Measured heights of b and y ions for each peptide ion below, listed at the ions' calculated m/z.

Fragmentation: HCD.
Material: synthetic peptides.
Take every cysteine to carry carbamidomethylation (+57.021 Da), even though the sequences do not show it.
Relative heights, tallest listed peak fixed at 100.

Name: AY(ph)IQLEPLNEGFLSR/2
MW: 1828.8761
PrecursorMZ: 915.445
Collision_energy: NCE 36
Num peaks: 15
175.119 7 y1
262.151 3 y2
315.074 65 b2
375.235 3 y3
428.158 23 b3
556.217 12 b4
579.325 13 y5
669.301 6 b5
708.367 3 y6
822.410 6 y7
935.495 2 y8
1032.547 100 y9
1161.590 27 y10
1274.674 20 y11
1402.733 7 y12

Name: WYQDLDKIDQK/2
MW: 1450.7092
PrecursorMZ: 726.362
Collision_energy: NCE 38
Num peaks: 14
147.113 84 y1
275.171 80 y2
350.150 59 b2
390.198 80 y3
478.208 12 b3
487.761 12 y8^2+
503.282 78 y4
593.235 14 b4
631.377 100 y5
746.404 67 y6
859.488 61 y7
974.515 73 y8
1102.574 43 y9
1265.637 14 y10

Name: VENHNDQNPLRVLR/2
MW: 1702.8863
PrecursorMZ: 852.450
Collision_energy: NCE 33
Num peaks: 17
175.119 76 y1
288.203 12 y2
387.271 17 y3
480.220 12 b4
498.309 42 y8^2+
594.263 16 b5
659.318 20 b11^2+
681.373 21 y11^2+
708.853 12 b12^2+
709.290 84 b6
738.395 100 y12^2+
753.509 9 y6
765.395 16 b13^2+
951.391 16 b8
995.611 85 y8
1416.698 7 b12
1529.782 28 b13

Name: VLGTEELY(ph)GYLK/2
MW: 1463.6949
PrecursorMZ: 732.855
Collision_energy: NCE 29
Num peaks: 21
147.113 7 y1
213.160 30 b2
260.197 5 y2
270.181 8 b3
371.229 4 b4
418.701 2 y6^2+
423.260 2 y3
480.282 11 y4
500.271 2 b5
547.744 3 y8^2+
598.268 4 y9^2+
626.779 5 y10^2+
629.314 1 b6
683.321 19 y11^2+
723.311 24 y5
836.395 22 y6
965.438 17 y7
1094.481 19 y8
1195.528 12 y9
1252.550 100 y10
1365.634 4 y11

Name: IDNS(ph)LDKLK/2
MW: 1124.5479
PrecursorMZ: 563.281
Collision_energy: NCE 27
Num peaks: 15
147.113 77 y1
229.118 73 b2
260.197 37 y2
343.161 10 b3
388.292 41 y3
449.226 56 y7^2+
503.319 31 y4
506.739 100 y8^2+
616.403 26 y5
738.271 18 b6
783.401 17 y6
866.366 27 b7
897.444 42 y7
979.450 24 b8
1012.471 50 y8